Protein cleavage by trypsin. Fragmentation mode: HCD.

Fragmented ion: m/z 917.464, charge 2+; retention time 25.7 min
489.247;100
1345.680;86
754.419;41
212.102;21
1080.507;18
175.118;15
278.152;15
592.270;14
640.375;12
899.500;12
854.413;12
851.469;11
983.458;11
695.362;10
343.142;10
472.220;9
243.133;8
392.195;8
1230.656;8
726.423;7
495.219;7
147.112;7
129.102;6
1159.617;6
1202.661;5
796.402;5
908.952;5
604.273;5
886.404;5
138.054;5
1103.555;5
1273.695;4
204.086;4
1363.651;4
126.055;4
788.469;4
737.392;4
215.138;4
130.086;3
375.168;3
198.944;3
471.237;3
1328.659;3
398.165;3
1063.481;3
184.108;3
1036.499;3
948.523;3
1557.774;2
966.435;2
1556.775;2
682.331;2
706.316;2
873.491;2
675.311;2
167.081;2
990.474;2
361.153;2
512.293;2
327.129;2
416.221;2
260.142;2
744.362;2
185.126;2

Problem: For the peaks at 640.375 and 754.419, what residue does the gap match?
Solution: gap=114.044; residue=asparagine (N); residue mass=114.043

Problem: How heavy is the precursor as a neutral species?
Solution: In daltons, 1832.913, from (m/z − 1.00728) × 2.

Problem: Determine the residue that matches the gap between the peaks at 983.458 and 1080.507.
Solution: For a gap of 97.049, the match is proline (P), with residue mass 97.053.

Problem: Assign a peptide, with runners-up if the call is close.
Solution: IELQRNPPPNADPNMK (firm)

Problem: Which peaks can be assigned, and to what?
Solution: 129.10 (y1-H2O); 130.09 (y1-NH3); 147.11 (y1); 184.11 (int(NP-CO)); 212.10 (int(NP)); 215.14 (a2); 243.13 (b2); 260.14 (y2-H2O); 278.15 (y2); 327.13 (int(DPN)); 343.14 (int(PNM)); 375.17 (y3-NH3); 392.20 (y3); 398.17 (int(PNAD)); 471.24 (y4-H2O); 472.22 (y4-NH3); 489.25 (y4); 495.22 (int(PPNAD)); 512.29 (int(LQRN)); 592.27 (int(PPPNAD)); 604.27 (y5); 640.38 (b5); 675.31 (y6); 726.42 (a6); 737.39 (b6-NH3); 754.42 (b6); 796.40 (y14^2+); 851.47 (b7); 886.40 (y8); 908.95 (prec-NH3^2+); 948.52 (b8); 966.44 (y9-NH3); 983.46 (y9); 1063.48 (y10-NH3); 1080.51 (y10); 1159.62 (b10); 1202.66 (a11); 1230.66 (b11); 1328.66 (b12-NH3); 1345.68 (b12); 1556.78 (b14); 1557.77 (b14 13C)

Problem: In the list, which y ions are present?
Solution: y1, y2, y3, y4, y5, y6, y8, y9, y10 and y14.

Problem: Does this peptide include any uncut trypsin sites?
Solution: The sequence shows 1: after R5.

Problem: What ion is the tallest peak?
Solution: The annotation at m/z 489.247 is y4, which stands for the last 4 residues (PNMK), charge 1+.